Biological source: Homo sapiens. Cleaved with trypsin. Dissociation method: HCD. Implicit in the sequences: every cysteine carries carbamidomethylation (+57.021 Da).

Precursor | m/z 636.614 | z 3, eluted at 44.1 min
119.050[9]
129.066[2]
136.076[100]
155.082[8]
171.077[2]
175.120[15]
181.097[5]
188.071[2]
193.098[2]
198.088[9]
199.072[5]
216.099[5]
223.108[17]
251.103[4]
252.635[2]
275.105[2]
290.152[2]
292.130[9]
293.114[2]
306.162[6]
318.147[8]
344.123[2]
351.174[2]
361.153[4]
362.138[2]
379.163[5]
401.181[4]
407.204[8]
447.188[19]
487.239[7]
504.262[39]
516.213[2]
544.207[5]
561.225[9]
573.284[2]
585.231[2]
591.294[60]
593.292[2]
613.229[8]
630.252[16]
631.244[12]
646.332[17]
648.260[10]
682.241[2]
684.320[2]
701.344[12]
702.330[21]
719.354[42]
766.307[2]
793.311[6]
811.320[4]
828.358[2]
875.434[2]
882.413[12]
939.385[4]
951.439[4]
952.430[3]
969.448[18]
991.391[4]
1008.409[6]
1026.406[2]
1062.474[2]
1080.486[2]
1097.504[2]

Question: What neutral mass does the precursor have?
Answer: M = (m/z − 1.00728) × 3 = 1906.820 Da.

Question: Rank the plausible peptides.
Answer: PGYENSYQSYQSPTMR
Chance of being right: 0.99
Runners-up: n/a

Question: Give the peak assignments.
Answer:
ion	m/z
imm(Y)	136.08
b2	155.08
y1	175.12
QS-H2O internal	198.09
QS internal	216.10
SY-CO internal	223.11
SY internal	251.10
y4++	252.64
YE-H2O internal	275.11
a3	290.15
YQ internal	292.13
YE internal	293.11
y2	306.16
b3	318.15
y6-H2O++	351.17
SYQ-H2O internal	361.15
SYQ internal	379.16
y3	407.20
b4	447.19
y4-NH3	487.24
y4	504.26
b5-NH3	544.21
b5	561.23
y5-H2O	573.28
y5	591.29
b6-H2O	630.25
b6-NH3	631.24
b6	648.26
y6-H2O	701.34
y6-NH3	702.33
y6	719.35
b7-H2O	793.31
b7	811.32
y7	882.41
b8	939.39
y8-H2O	951.44
y8-NH3	952.43
y8	969.45
b9-H2O	1008.41
b9	1026.41
y9-NH3	1080.49
y9	1097.50

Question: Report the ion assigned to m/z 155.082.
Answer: Peak at m/z 155.082, assigned b2: the first 2 residues (PG), charge 1+.

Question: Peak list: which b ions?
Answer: b2, b3, b4, b5, b6, b7, b8 and b9.

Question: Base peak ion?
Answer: That's imm(Y) at m/z 136.076, in other words the immonium ion of tyrosine.